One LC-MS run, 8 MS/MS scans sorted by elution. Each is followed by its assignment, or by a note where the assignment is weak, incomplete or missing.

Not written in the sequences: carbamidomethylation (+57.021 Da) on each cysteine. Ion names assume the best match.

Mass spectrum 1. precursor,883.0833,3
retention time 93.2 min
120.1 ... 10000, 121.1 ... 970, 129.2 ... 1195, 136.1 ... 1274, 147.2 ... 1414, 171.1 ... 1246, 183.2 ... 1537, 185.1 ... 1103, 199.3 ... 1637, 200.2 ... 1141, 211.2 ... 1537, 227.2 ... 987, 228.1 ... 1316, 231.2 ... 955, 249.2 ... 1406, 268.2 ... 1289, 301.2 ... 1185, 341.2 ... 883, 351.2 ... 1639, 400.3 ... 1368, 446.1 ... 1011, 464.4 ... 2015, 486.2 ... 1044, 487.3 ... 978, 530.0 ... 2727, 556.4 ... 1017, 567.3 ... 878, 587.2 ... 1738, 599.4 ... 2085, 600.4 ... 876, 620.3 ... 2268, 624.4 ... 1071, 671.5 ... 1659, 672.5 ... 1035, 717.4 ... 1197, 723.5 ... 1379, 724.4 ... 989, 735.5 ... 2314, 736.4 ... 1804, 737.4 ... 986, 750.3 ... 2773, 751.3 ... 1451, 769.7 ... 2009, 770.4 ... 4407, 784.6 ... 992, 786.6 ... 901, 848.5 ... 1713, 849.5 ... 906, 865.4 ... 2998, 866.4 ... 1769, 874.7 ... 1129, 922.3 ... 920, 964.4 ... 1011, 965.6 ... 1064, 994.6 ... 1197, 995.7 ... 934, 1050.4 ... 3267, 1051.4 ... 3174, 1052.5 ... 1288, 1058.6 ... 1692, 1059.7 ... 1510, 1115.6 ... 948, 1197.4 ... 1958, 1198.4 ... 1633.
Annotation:
* 147.2 = y1
* 351.2 = y3
* 464.4 = y4
* 620.3 = y6
* 735.5 = y7
* 848.5 = y8
* 1058.6 = y10
* 530.0 = y10++
* 1115.6 = y11
* 865.4 = b7
* 922.3 = b8
* 1050.4 = b9
* 1197.4 = b10
* 599.4 = b10++
* 723.5 = b12++
* 120.1 = imm F
* 136.1 = imm Y
* 849.5 = y8 M+1
* 866.4 = b7 M+1
* 1198.4 = b10 M+1
Best candidate: [Carbamyl]-DRGDTYNGQFFTSGPLIDGVLGM[Oxidation]K
Match probability: 60%

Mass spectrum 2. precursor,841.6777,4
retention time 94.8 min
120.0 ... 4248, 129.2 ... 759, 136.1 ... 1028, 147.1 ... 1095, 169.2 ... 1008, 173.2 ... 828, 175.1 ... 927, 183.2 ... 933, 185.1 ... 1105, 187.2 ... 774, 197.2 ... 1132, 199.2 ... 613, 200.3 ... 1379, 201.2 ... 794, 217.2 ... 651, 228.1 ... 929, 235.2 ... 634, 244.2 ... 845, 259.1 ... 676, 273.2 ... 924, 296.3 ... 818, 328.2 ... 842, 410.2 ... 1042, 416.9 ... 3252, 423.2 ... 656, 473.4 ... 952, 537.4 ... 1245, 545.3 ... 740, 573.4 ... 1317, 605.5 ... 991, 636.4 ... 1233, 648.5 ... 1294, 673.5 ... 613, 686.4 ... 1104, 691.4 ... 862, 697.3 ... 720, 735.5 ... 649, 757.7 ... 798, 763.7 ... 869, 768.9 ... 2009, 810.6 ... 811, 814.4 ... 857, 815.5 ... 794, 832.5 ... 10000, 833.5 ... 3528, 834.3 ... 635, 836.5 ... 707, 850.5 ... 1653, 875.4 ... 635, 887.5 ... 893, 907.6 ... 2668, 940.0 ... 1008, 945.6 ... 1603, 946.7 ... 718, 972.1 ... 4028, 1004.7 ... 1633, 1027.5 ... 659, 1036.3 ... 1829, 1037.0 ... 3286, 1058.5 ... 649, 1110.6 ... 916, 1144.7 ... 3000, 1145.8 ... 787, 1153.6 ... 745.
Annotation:
* 147.1 = y1
* 423.2 = y3
* 537.4 = y4
* 636.4 = y5
* 735.5 = y6
* 832.5 = y7
* 416.9 = y7++
* 945.6 = y8
* 1058.5 = y9
* 573.4 = y10++
* 273.2 = b2
* 697.3 = b6
* 768.9 = b14++
* 850.5 = b15++
* 907.6 = b16++
* 605.5 = b16+++
* 972.1 = b17++
* 648.5 = b17+++
* 1036.3 = b18++
* 691.4 = b18+++
* 1153.6 = b20++
* 129.2 = y1-H2O
* 1027.5 = b18-H2O++
* 1144.7 = b20-H2O++
* 473.4 = b4 or y8++
* 120.0 = imm F
* 136.1 = imm Y
* 833.5 = y7 M+1
* 946.7 = y8 M+1
Best candidate: [Delta:H(2)C(2)]-VM[Oxidation]VTSHLGRPTEGEYNEEFSLLPVVNYLK
Match probability: 80%

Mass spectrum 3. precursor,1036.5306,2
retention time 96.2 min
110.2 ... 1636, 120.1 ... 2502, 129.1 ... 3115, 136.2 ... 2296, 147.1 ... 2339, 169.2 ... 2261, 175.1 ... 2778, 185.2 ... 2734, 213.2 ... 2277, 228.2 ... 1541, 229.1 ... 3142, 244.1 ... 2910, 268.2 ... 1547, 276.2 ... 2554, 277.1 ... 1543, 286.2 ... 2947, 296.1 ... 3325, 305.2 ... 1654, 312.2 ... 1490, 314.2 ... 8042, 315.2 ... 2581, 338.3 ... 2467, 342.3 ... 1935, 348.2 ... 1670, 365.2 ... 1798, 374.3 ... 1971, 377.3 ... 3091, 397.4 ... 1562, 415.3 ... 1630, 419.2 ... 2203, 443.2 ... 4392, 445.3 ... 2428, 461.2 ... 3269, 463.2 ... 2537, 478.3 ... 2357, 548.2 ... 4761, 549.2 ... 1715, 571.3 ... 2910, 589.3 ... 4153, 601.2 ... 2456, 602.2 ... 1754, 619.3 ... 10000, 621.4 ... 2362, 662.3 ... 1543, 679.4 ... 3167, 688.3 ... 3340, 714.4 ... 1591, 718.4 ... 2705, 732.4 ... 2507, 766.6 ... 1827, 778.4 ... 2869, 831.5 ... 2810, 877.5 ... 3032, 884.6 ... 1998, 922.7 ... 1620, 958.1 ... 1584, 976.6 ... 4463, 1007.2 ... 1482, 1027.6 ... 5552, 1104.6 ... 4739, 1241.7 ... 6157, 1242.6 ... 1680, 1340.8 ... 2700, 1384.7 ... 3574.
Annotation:
* 175.1 = y1
* 374.3 = y4
* 445.3 = y5
* 679.4 = y7
* 778.4 = y8
* 877.5 = y9
* 976.6 = y10
* 1104.6 = y11
* 1241.7 = y12
* 621.4 = y12++
* 1340.8 = y13
* 884.6 = y17++
* 958.1 = y18++
* 305.2 = b2
* 419.2 = b3
* 548.2 = b4
* 619.3 = b5
* 732.4 = b6
* 831.5 = b7
* 228.2 = y2-H2O
* 229.1 = y2-NH3
* 286.2 = y3-NH3
* 601.2 = b5-H2O
* 714.4 = b6-H2O
* 1027.6 = p-H2O++
* 110.2 = imm H
* 120.1 = imm F
* 136.2 = imm Y
* 549.2 = b4 M+1
* 1242.6 = y12 M+1
Best candidate: [Acetyl]-DFNEALVHQVVVAYAAGAR
Match probability: 80%

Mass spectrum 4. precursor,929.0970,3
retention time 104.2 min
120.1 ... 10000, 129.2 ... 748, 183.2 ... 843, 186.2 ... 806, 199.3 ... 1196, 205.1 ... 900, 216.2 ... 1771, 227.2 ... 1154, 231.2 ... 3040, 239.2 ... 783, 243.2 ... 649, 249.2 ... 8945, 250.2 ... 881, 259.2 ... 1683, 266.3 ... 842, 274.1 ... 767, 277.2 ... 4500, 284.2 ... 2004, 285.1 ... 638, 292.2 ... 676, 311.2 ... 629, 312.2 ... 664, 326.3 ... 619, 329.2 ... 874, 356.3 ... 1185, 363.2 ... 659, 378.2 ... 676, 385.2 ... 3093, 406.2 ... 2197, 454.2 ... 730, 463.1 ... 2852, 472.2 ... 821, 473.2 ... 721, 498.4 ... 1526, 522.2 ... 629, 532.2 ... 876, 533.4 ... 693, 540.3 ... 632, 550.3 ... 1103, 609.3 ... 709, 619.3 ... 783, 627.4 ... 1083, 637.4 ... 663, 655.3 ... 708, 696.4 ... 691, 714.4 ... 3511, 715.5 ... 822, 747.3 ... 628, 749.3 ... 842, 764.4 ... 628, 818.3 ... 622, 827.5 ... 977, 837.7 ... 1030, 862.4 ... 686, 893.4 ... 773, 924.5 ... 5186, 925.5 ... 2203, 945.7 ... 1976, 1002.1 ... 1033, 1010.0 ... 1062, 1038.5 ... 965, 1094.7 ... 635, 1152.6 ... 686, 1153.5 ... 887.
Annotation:
* 284.2 = y2
* 385.2 = y3
* 498.4 = y4
* 627.4 = y5
* 714.4 = y6
* 827.5 = y7
* 924.5 = y8
* 1038.5 = y9
* 764.4 = y13++
* 945.7 = y16++
* 1002.1 = y17++
* 277.2 = b2
* 655.3 = b6
* 129.2 = y1-H2O
* 266.3 = y2-H2O
* 609.3 = y5-H2O
* 696.4 = y6-H2O
* 259.2 = b2-H2O
* 406.2 = b3-H2O
* 550.3 = b5-H2O
* 637.4 = b6-H2O
* 249.2 = a2
* 540.3 = a5
* 1153.5 = y10 or y20++
* 120.1 = imm F
* 715.5 = y6 M+1
* 925.5 = y8 M+1
Best candidate: EFFGSSQLSQFMDQN[Deamidated]NPLSEITHK
Match probability: 45%
Alternative assignments: EFFGSSQLSQFMDQ[Deamidated]NNPLSEITHK (prob. 25%); EFFGSSQLSQFMDQNN[Deamidated]PLSEITHK (prob. 15%); EFFGSSQLSQ[Deamidated]FMDQNNPLSEITHK (prob. 5%)
The peaks do not settle the modification site.

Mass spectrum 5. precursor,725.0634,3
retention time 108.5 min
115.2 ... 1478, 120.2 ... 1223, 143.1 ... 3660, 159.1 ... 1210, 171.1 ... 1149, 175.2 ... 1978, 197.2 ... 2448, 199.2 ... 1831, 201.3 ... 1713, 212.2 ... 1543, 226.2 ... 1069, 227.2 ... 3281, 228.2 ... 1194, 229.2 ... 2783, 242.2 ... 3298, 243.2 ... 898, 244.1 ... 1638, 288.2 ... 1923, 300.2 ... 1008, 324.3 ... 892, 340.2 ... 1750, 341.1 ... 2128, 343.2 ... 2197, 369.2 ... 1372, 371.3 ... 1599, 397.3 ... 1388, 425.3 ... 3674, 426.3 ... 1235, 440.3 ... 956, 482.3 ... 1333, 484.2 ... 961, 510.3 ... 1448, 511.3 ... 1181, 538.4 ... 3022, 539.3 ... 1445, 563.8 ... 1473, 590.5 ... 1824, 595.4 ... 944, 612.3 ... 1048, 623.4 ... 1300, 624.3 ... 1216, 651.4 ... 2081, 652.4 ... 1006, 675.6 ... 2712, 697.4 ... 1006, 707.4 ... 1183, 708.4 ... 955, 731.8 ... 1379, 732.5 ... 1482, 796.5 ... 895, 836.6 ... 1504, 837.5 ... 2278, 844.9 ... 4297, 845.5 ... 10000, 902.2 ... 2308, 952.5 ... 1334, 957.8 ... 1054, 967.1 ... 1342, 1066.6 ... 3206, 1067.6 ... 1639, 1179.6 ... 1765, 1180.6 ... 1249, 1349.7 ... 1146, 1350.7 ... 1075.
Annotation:
* 175.2 = y1
* 288.2 = y2
* 425.3 = y3
* 538.4 = y4
* 651.4 = y5
* 837.5 = y6
* 952.5 = y7
* 1066.6 = y8
* 1179.6 = y9
* 590.5 = y9++
* 1349.7 = y11
* 675.6 = y11++
* 731.8 = y12++
* 796.5 = y13++
* 844.9 = y14++
* 563.8 = y14+++
* 902.2 = y15++
* 143.1 = b2
* 242.2 = b3
* 371.3 = b4
* 115.2 = a2
* 343.2 = a4
* 159.1 = imm W
* 426.3 = y3 M+1
* 539.3 = y4 M+1
* 652.4 = y5 M+1
* 1067.6 = y8 M+1
* 1180.6 = y9 M+1
* 1350.7 = y11 M+1
Best candidate: AAVENPELGLINN[Deamidated]WLLHIR
Match probability: 95%
PTMs: deamidation on N13; Formula: C99H157N27O28; Calculated monoisotopic mass: 2172.1691 Da; Intensity explained: 50%; Residues whose order the peaks leave open: G9-L10

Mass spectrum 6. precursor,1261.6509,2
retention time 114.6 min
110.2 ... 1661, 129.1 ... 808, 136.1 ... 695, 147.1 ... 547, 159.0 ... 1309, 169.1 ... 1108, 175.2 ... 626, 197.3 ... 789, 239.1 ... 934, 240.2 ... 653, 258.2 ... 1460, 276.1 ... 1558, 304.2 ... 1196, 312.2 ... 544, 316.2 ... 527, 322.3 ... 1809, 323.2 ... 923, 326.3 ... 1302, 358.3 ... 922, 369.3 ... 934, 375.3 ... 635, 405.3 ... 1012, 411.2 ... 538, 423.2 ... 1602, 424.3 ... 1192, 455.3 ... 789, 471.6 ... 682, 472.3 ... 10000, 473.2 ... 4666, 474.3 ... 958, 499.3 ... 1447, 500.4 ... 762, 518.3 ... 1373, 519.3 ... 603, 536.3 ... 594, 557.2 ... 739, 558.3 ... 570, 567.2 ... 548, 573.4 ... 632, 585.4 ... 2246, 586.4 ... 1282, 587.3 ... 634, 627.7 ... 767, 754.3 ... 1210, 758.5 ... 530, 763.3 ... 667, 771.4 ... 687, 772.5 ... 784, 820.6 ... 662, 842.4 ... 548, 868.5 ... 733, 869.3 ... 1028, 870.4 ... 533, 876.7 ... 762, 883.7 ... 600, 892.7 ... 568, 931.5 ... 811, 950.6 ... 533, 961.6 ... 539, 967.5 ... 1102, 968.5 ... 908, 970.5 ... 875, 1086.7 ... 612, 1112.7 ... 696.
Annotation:
* 147.1 = y1
* 276.1 = y2
* 375.3 = y3
* 472.3 = y4
* 585.4 = y5
* 771.4 = y6
* 842.4 = y7
* 970.5 = y8
* 322.3 = b3
* 423.2 = b4
* 536.3 = b5
* 754.3 = b6
* 868.5 = b7
* 967.5 = b8
* 129.1 = y1-H2O
* 258.2 = y2-H2O
* 358.3 = y3-NH3
* 455.3 = y4-NH3
* 304.2 = b3-H2O
* 405.3 = b4-H2O
* 518.3 = b5-H2O
* 950.6 = b8-NH3
* 110.2 = imm H
* 159.0 = imm W
* 519.3 = b5-H2O M+1
Best candidate: AIHTLW[Dioxidation]NVLDELDQAWLPVEK
Match probability: 90%
PTMs: dioxidation on W6; Formula: C116H176N28O35; Calculated monoisotopic mass: 2521.2853 Da; Intensity explained: 51%; Residues whose order the peaks leave open: A1-H3, L9-D13

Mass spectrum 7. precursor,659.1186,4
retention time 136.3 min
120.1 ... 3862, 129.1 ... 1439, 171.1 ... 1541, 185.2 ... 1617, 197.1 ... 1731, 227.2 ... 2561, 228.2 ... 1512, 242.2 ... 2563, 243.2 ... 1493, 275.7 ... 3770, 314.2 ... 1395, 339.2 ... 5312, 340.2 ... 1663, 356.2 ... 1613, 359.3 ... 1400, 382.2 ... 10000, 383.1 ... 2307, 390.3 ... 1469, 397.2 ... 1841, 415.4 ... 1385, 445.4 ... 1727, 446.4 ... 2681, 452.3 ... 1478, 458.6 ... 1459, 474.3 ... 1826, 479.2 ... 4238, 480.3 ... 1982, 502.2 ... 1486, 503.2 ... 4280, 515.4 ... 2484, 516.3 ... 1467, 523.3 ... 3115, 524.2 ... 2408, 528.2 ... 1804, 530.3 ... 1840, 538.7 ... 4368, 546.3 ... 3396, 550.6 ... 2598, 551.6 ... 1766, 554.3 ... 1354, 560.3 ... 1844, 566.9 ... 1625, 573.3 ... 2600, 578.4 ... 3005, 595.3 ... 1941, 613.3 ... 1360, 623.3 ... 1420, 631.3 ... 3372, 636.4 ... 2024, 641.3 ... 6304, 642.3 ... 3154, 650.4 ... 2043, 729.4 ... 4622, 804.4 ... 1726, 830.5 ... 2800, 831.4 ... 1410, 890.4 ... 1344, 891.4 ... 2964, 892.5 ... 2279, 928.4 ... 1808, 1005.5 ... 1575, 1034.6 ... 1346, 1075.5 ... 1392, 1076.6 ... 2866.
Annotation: no ion series assigned
Best candidate: unassigned

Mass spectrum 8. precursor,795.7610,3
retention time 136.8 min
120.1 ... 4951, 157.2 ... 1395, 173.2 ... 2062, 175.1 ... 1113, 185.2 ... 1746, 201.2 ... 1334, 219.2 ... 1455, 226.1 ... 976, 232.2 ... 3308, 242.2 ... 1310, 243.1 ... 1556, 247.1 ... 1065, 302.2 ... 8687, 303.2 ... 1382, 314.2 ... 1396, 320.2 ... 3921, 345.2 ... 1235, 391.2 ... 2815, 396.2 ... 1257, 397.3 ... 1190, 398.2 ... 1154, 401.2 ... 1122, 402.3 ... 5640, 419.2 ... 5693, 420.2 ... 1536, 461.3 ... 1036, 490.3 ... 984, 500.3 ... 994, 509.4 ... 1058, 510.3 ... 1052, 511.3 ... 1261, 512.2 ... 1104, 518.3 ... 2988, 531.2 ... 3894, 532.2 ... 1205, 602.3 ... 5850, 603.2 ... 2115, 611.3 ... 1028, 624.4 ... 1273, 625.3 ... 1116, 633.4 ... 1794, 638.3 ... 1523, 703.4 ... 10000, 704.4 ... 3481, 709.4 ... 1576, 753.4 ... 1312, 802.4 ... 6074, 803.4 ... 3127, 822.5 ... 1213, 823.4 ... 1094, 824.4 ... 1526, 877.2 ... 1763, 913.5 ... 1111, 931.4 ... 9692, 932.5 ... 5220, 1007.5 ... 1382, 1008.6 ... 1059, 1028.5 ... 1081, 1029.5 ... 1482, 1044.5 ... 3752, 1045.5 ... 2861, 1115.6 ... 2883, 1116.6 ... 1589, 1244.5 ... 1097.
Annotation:
* 175.1 = y1
* 232.2 = y2
* 345.2 = y3
* 402.3 = y4
* 531.2 = y5
* 602.3 = y6
* 703.4 = y7
* 802.4 = y8
* 931.4 = y9
* 1044.5 = y10
* 1115.6 = y11
* 1244.5 = y12
* 877.2 = y17++
* 320.2 = b3
* 419.2 = b4
* 518.3 = b5
* 633.4 = b6
* 1028.5 = b10
* 157.2 = y1-H2O
* 913.5 = y9-H2O
* 401.2 = b4-H2O
* 500.3 = b5-H2O
* 391.2 = a4
* 490.3 = a5
* 173.2 = y3++ or b2
* 120.1 = imm F
* 420.2 = b4 M+1
* 532.2 = y5 M+1
* 603.2 = y6 M+1
* 704.4 = y7 M+1
* 803.4 = y8 M+1
* 932.5 = y9 M+1
* 1045.5 = y10 M+1
* 1116.6 = y11 M+1
Best candidate: ATFVVDPQGIIQ[Deamidated]AIEVTAEGIGR
Match probability: 50%
Alternative assignments: ATFVVDPQ[Deamidated]GIIQAIEVTAEGIGR (prob. 40%)
The peaks do not settle the modification site.

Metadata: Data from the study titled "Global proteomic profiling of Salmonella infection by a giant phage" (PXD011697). The study asks whether mass spectrometry can characterise the proteome of the giant Salmonella phage SPN3US during liquid infection of Salmonella Typhimurium. Cultures were infected with phage or mock-infected with buffer and sampled at several time points after infection. Whole-cell proteins were separated by SDS-PAGE and each lane was cut into slices for LC-MS/MS. Conditions of this sample: organism: Salmonella enterica serovar Typhimurium; material: cells; medium: M9CA medium with glucose. Proteins were subjected to digestion with trypsin. Which instrument? Orbitrap Fusion Lumos. The fragment scans are low resolution (about ±0.5 m/z).